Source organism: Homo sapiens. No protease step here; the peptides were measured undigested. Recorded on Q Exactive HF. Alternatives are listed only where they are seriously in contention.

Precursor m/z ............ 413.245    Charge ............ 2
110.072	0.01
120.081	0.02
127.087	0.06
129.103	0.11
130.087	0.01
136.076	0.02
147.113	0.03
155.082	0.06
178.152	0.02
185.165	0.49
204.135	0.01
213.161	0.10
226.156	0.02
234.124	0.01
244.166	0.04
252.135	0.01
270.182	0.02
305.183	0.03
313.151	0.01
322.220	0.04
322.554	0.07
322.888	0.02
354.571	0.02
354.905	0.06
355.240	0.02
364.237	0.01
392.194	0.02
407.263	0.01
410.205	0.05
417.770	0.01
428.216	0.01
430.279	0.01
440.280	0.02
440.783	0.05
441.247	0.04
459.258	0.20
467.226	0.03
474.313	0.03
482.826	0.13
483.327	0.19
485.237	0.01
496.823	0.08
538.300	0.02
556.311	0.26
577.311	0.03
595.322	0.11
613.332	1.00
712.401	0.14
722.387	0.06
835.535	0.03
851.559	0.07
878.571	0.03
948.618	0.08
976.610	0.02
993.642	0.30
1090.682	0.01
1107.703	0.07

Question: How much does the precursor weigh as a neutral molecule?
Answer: Neutral mass: 824.475 Da; formula: (m/z − 1.00728) × 2.

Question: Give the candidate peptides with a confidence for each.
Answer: LVGPPGTGK
Chance of being right: 99%
Could also be: none

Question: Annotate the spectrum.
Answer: 147.113 is y1 | 204.135 is y2 | 305.183 is y3 | 459.258 is y5 | 556.311 is y6 | 613.332 is y7 | 712.401 is y8 | 213.161 is b2 | 270.182 is b3 | 129.103 is y1-H2O | 130.087 is y1-NH3 | 441.247 is y5-H2O | 538.300 is y6-H2O | 595.322 is y7-H2O | 185.165 is a2 | 127.087 is internal GP-CO | 155.082 is internal GP | 252.135 is internal GPP | 313.151 is internal PGTG | 410.205 is internal PPGTG